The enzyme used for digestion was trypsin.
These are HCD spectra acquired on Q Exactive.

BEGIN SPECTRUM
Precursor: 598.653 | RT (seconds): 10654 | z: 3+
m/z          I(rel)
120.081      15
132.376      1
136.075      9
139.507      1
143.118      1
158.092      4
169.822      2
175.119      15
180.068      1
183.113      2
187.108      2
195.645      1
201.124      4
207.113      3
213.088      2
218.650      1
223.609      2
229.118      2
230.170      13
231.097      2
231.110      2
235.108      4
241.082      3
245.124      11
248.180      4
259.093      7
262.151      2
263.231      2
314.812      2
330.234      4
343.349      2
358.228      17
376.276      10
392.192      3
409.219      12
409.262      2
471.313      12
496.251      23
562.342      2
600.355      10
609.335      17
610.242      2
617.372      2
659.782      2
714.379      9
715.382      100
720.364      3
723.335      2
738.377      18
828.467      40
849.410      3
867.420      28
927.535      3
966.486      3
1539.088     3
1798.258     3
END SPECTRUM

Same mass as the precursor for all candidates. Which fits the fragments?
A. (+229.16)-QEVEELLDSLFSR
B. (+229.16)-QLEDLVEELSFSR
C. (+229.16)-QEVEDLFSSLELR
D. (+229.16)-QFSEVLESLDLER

It is B, (+229.16)-QLEDLVEELSFSR. How many b and y ions does each candidate match? 6 for A, 14 for B, 4 for C and 2 for D.

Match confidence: 99%
Fragment matches:
715.382	b(4)
828.467	b(5)
867.420	y(7)
496.251	y(4)
738.377	y(6)
609.335	y(5)
358.228	b(1)
175.119	y(1)
120.081	imm(F)
230.170	intact tag
409.219	y(3)
471.313	b(2)
245.124	y(2)-NH3
600.355	b(3)
259.093	internal EE
201.124	internal LS
158.092	y(1)-NH3
330.234	a(1)
235.108	internal SF
207.113	internal SF-CO
849.410	y(7)-H2O
966.486	y(8)
927.535	b(6)
720.364	y(6)-H2O
241.082	internal EE-H2O
392.192	y(3)-NH3
262.151	y(2)
231.097	internal EE-CO
229.118	internal DL
183.113	internal LS-H2O